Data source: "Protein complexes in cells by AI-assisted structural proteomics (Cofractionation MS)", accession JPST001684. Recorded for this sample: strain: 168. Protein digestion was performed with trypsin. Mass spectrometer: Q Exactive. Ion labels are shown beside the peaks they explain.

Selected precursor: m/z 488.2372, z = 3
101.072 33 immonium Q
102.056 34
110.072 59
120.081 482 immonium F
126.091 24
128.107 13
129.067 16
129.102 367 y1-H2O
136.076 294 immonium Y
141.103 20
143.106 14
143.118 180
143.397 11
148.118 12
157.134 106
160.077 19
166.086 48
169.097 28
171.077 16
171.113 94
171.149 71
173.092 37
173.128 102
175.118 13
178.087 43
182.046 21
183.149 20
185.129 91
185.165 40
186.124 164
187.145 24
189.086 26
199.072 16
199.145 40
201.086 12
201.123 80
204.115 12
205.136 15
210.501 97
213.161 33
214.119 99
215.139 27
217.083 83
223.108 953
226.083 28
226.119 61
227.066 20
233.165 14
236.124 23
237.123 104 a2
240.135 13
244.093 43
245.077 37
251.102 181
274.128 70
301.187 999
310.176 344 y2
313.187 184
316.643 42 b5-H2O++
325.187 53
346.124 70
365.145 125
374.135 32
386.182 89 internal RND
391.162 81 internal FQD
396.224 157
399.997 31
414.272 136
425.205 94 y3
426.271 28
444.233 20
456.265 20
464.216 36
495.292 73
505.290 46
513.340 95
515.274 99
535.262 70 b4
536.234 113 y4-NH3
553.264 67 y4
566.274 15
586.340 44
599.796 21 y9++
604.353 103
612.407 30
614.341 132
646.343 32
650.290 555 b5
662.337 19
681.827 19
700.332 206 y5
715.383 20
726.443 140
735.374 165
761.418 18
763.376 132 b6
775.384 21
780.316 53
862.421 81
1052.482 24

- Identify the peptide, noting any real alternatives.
  1. TYRNDLFQDYK 0.99

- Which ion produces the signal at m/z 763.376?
  The ion b6 accounts for m/z 763.376: the first 6 residues (TYRNDL), charge 1+.

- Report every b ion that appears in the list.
  b4, b5 and b6.